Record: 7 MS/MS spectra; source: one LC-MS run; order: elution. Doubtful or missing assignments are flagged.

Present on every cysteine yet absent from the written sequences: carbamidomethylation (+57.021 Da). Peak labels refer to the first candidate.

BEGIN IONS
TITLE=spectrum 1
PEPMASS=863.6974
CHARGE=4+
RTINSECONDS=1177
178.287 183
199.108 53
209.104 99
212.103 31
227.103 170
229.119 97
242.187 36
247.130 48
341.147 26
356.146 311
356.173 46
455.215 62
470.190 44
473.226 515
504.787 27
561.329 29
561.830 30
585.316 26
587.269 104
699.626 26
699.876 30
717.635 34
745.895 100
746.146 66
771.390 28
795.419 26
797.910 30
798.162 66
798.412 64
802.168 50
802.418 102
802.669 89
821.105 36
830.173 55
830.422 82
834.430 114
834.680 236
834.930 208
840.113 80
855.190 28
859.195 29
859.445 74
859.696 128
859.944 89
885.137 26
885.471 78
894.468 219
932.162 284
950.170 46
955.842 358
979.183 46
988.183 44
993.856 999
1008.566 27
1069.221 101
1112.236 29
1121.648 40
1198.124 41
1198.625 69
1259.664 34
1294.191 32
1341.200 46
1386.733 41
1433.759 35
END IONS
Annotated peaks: 247.130 -> y2; 473.226 -> y4; 587.269 -> y5; 771.390 -> y7; 209.104 -> b2; 356.173 -> b3; 585.316 -> b5; 1008.566 -> b9; 504.787 -> b9 2+; 1121.648 -> b10; 561.329 -> b10 2+; 821.105 -> b23 3+; 1259.664 -> b24 2+; 840.113 -> b24 3+; 1341.200 -> b25 2+; 894.468 -> b25 3+; 932.162 -> b26 3+; 955.842 -> b27 3+; 993.856 -> b28 3+; 1069.221 -> b30 3+; 1112.236 -> b31 3+; 229.119 -> y2-H2O; 455.215 -> y4-H2O; 859.195 -> parent-H2O 4+; 859.445 -> parent-NH3 4+; 199.108 -> int. PT; 212.103 -> int. PN; 227.103 -> int. PE; 242.187 -> int. IK; 341.147 -> int. NPE; 356.146 -> int. PEE; 470.190 -> int. NPEE; 561.830 -> b10 2+ isotope; 859.696 -> parent-NH3 4+ isotope; 859.944 -> parent-NH3 4+ 2nd isotope
Matches:
#1 AHFTKPNIVIKPNANSRPTGDTTGYLANPEEV (fairly confident, 90%)
Molecular formula: C152H239N43O49 | Precursor mass error: +2.1 ppm | Matched intensity: 68% | Precursor neutral mass: 3450.760 Da

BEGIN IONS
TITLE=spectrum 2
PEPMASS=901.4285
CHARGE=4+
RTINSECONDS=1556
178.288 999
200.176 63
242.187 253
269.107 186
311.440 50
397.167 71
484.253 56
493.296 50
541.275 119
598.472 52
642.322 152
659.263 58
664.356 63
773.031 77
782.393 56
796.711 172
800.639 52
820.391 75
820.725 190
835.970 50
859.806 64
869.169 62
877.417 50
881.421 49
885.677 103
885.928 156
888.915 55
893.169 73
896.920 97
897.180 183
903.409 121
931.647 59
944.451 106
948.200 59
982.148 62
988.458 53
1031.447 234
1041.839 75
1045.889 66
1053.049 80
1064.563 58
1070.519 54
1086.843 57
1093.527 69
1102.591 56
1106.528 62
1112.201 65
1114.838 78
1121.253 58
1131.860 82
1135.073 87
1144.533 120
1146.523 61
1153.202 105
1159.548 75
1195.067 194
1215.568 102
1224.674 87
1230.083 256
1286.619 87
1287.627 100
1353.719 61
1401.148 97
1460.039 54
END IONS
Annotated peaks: 484.253 -> y4; 541.275 -> y5; 642.322 -> y6; 1031.447 -> y9; 1144.533 -> y10; 1215.568 -> y11; 1286.619 -> y12; 982.148 -> y26 3+; 1112.201 -> y29 3+; 269.107 -> b2; 397.167 -> b3; 659.263 -> b5; 1093.527 -> b18 2+; 773.031 -> b19 3+; 796.711 -> b20 3+; 1230.083 -> b21 2+; 820.391 -> b21 3+; 896.920 -> parent-H2O 4+; 820.725 -> b21 3+ isotope; 1287.627 -> y12 isotope
Matches:
#1 MHQFDKVEM(+15.99)VQIVRPEDSMAALEEMTGHAEK (leaning, 65%)
#2 MHQFDKVEMVQIVRPEDSM(+15.99)AALEEMTGHAEK (doubtful, 25%)
Positional isomers that this scan does not fully resolve.
Precursor neutral mass: 3601.685 Da

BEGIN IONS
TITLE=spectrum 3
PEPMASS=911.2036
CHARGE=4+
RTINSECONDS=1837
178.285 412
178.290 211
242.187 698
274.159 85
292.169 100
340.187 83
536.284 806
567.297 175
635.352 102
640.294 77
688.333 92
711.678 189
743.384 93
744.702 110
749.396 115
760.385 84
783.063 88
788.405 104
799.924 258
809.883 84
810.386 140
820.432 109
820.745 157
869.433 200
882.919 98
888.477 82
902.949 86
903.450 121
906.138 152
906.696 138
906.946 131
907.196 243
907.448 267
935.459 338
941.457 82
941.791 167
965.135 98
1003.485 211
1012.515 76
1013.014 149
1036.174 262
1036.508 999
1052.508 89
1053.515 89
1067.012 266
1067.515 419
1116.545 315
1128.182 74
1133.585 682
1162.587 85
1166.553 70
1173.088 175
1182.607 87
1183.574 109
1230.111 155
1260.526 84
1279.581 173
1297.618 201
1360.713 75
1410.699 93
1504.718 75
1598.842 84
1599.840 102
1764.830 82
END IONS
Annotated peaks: 536.284 -> y4; 635.352 -> y5; 749.396 -> y6; 820.432 -> y7; 935.459 -> y8; 1036.508 -> y9; 1183.574 -> y10; 1297.618 -> y11; 1410.699 -> y12; 1067.012 -> b18 2+; 711.678 -> b18 3+; 1116.545 -> b19 2+; 744.702 -> b19 3+; 1173.088 -> b20 2+; 1230.111 -> b21 2+; 869.433 -> b22 3+; 941.457 -> b24 3+; 965.135 -> b25 3+; 1036.174 -> b27 3+; 1166.553 -> y10-NH3; 906.696 -> parent-H2O 4+; 906.946 -> parent-NH3 4+; 242.187 -> int. LK; 907.196 -> parent-NH3 4+ isotope; 907.448 -> parent-NH3 4+ 2nd isotope; 941.791 -> b24 3+ isotope; 1067.515 -> b18 2+ isotope
Matches:
#1 SLKFETERHEFPNFQGNAVINFTDANVPYTR (fairly confident, 90%)
Molecular formula: C164H241N45O50 | Precursor mass error: +4.2 ppm | Matched intensity: 58% | Precursor neutral mass: 3640.785 Da

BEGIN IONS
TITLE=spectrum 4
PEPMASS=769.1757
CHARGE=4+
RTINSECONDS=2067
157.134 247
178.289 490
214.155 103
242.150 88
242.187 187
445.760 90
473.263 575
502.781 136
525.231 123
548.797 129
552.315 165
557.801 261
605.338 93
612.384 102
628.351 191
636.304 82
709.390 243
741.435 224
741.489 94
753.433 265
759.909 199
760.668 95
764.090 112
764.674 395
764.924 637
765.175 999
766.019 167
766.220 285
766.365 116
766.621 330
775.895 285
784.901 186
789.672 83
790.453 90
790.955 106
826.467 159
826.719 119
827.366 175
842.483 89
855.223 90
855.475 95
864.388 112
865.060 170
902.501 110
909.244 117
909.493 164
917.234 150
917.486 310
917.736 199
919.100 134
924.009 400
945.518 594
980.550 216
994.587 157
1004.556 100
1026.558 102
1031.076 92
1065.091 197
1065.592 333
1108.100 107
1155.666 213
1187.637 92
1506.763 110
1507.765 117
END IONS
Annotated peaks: 945.518 -> y9; 473.263 -> y9 2+; 1506.763 -> y14; 924.009 -> y17 2+; 980.550 -> y18 2+; 1031.076 -> y19 2+; 628.351 -> b6; 741.435 -> b7; 842.483 -> b8; 557.801 -> b11 2+; 1065.091 -> b20 2+; 1108.100 -> y21-NH3 2+; 548.797 -> b11-H2O 2+; 605.338 -> b12-H2O 2+; 764.674 -> parent-H2O 4+; 764.924 -> parent-NH3 4+; 765.175 -> parent-NH3 4+ isotope; 1065.592 -> b20 2+ isotope; 1507.765 -> y14 isotope
Matches:
#1 KM(+15.99)APALLTGNTIVIKPSEFTPNNAIAFAK (fairly confident, 90%)
Molecular formula: C140H229N35O40S | Precursor mass error: +1.8 ppm | Matched intensity: 44% | Precursor neutral mass: 3072.674 Da

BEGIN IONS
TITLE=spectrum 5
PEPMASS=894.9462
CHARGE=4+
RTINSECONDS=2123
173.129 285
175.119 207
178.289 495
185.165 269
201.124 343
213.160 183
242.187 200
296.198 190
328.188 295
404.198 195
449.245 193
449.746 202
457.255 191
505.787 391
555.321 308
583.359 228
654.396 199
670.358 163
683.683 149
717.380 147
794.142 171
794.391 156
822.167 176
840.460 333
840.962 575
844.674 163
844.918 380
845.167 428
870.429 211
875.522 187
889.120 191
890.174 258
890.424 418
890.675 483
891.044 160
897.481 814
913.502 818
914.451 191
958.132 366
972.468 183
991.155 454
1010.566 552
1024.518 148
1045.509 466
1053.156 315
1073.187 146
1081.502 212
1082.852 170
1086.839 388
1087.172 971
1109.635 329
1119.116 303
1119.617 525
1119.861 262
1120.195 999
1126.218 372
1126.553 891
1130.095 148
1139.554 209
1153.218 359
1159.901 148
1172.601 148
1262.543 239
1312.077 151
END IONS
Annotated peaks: 404.198 -> y3; 1024.518 -> y18 2+; 914.451 -> y24 3+; 958.132 -> y25 3+; 991.155 -> y26 3+; 1045.509 -> y27 3+; 1126.218 -> y29 3+; 844.918 -> y29 4+; 1159.901 -> y30 3+; 201.124 -> b2; 1081.502 -> b19 2+; 296.198 -> b3-H2O; 173.129 -> a2; 845.167 -> y29 4+ isotope; 1126.553 -> y29 3+ isotope
Matches:
#1 VTIEYVMLDHVNDGTEHAHQLAELLKDTPCK (fairly confident, 90%)
Molecular formula: C155H246N42O51S2 | Precursor mass error: +4.7 ppm | Matched intensity: 25% | Precursor neutral mass: 3575.756 Da

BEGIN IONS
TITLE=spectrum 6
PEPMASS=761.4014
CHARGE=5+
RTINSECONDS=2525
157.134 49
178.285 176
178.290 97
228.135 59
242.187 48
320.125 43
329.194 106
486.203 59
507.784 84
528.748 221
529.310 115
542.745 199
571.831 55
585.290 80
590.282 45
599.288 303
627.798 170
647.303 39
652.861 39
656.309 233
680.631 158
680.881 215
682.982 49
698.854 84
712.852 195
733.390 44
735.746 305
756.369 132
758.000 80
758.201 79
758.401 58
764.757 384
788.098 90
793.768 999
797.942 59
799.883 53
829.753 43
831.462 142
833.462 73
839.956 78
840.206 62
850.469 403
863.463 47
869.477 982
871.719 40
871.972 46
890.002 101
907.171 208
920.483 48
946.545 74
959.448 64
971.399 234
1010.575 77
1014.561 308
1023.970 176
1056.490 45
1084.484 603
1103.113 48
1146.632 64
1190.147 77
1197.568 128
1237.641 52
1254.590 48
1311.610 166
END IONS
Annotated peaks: 329.194 -> y3; 529.310 -> y5; 1014.561 -> y10; 507.784 -> y10 2+; 571.831 -> y11 2+; 797.942 -> y15 2+; 833.462 -> y16 2+; 890.002 -> y17 2+; 946.545 -> y18 2+; 1010.575 -> y19 2+; 1103.113 -> y21 2+; 735.746 -> y21 3+; 1146.632 -> y22 2+; 764.757 -> y22 3+; 1190.147 -> y23 2+; 793.768 -> y23 3+; 831.462 -> y24 3+; 850.469 -> y25 3+; 869.477 -> y26 3+; 907.171 -> y27 3+; 320.125 -> b3; 971.399 -> b10; 486.203 -> b10 2+; 1084.484 -> b11; 542.745 -> b11 2+; 1197.568 -> b12; 599.288 -> b12 2+; 1254.590 -> b13; 627.798 -> b13 2+; 1311.610 -> b14; 656.309 -> b14 2+; 712.852 -> b15 2+; 756.369 -> b16 2+; 799.883 -> b17 2+; 590.282 -> b12-H2O 2+; 647.303 -> b14-H2O 2+; 1056.490 -> a11; 758.000 -> parent-NH3 5+; 228.135 -> int. GGI; 242.187 -> int. LK; 758.201 -> parent-NH3 5+ isotope; 758.401 -> parent-NH3 5+ 2nd isotope
Matches:
#1 DGFQSNHAGGILGGISSGQQIIAHMALKPTSSITVPGR (fairly confident, 90%)
Molecular formula: C164H268N50O52S | Precursor mass error: +3.2 ppm | Matched intensity: 80% | Precursor neutral mass: 3801.971 Da

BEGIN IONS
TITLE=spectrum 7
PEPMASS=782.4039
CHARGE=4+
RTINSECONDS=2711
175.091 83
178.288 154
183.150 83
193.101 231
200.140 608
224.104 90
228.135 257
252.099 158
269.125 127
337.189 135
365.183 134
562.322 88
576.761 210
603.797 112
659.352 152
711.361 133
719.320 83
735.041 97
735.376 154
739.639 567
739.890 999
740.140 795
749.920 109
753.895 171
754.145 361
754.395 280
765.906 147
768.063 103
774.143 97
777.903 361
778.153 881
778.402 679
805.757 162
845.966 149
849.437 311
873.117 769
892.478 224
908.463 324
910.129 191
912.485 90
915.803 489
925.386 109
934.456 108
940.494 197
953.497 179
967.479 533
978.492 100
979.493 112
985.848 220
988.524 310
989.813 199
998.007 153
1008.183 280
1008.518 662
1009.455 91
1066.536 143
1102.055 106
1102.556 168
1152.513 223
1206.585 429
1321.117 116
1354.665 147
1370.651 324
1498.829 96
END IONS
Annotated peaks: 562.322 -> y6; 978.492 -> y10; 1206.585 -> y12; 603.797 -> y12 2+; 940.494 -> y19 2+; 998.007 -> y20 2+; 1066.536 -> y21 2+; 711.361 -> y21 3+; 1102.055 -> y22 2+; 735.041 -> y22 3+; 768.063 -> y23 3+; 805.757 -> y24 3+; 849.437 -> y25 3+; 873.117 -> y26 3+; 915.803 -> y27 3+; 953.497 -> y28 3+; 985.848 -> y29 3+; 739.639 -> y29 4+; 753.895 -> y30 4+; 269.125 -> b3; 892.478 -> b18 2+; 200.140 -> y2-H2O; 252.099 -> b3-NH3; 365.183 -> b4-NH3; 777.903 -> parent-H2O 4+; 778.153 -> parent-NH3 4+; 735.376 -> y22 3+ isotope; 739.890 -> y29 4+ isotope; 740.140 -> y29 4+ 2nd isotope; 754.145 -> y30 4+ isotope; 754.395 -> y30 4+ 2nd isotope; 778.402 -> parent-NH3 4+ isotope; 979.493 -> y10 isotope; 1102.556 -> y22 2+ isotope
Matches:
#1 NGPLQAMLVAHDGPVLGLHPMFGPDSGSLAK (confident, 99%)
Molecular formula: C139H220N38O40S2 | Precursor mass error: +2.4 ppm | Matched intensity: 65% | Precursor neutral mass: 3125.586 Da

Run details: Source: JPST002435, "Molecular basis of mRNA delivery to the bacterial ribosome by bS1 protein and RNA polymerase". Sampled organism(s): Escherichia coli. The study examines how the 30S ribosomal subunit is recruited to mRNAs by ribosomal protein bS1 and RNA polymerase, combining cryo-EM, single-molecule fluorescence and whole-cell cross-linking mass spectrometry. These runs are peptide size-exclusion fractions of one cross-linked E. coli sample enriched by RNA polymerase (RpoB) pull-down, each injected once or twice. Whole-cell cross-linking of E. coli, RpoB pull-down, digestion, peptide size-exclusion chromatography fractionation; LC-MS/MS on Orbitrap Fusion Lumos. Experimental condition: fraction: peptide SEC fraction 6. The proteins had been digested by trypsin. Setup: Orbitrap Fusion Lumos, HCD.